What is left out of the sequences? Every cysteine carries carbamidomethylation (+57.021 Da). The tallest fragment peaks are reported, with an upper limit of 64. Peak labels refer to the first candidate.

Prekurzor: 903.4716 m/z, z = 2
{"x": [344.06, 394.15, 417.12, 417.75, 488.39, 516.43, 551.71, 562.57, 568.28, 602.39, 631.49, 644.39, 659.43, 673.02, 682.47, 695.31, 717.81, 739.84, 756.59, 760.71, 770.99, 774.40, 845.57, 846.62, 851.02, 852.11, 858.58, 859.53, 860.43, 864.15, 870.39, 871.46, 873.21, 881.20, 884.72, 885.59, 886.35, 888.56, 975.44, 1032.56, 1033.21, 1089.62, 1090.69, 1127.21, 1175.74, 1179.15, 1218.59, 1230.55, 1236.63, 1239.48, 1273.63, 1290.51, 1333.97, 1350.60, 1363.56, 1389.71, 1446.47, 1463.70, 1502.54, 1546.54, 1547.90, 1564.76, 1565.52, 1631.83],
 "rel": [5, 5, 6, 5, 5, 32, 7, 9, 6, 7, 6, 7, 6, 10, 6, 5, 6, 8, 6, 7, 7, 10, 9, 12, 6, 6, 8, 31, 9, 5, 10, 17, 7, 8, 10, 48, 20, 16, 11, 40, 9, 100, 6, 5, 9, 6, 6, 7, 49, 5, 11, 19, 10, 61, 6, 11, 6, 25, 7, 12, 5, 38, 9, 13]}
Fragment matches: y3 (417.12); y4 (516.43); y5 (631.49); y7 (888.56); y8 (975.44); y8++ (488.39); y9 (1032.56); y10 (1089.62); y11 (1236.63); y12 (1350.60); y13 (1463.70); y14 (1564.76); b7 (774.40); b11 (1175.74); b12 (1290.51); b13 (1389.71); b13++ (695.31); b15 (1631.83); y7-H2O (870.39); y7-NH3 (871.46); y11-H2O (1218.59); b7-H2O (756.59); b12-NH3 (1273.63); y10 isotope (1090.69)
Best candidate: LKTLNFGGSQEDVIER
Confidence: secure
Intensity explained: 58%
Bonds covered: 12 of 15
Termini: one end was not made by the enzyme
Order taken from the database: L1-K2, Q10-E11, I14-E15

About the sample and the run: The study examines how salt (NaCl) concentration in the growth medium affects squalene metabolism in the thraustochytrid Thraustochytrium sp. ATCC 26185. Cells grown at 0 and 5 g/L NaCl were harvested at the point of highest specific squalene productivity and compared by fractionated proteomics. The sample: organism: Thraustochytrium sp; strain: ATCC 26185; material: cells; treatment: NaCl 0 g/L. The enzyme used for digestion was trypsin. The spectra were recorded with CID fragmentation. Fragments were measured at unit resolution, so match them within 0.5 m/z.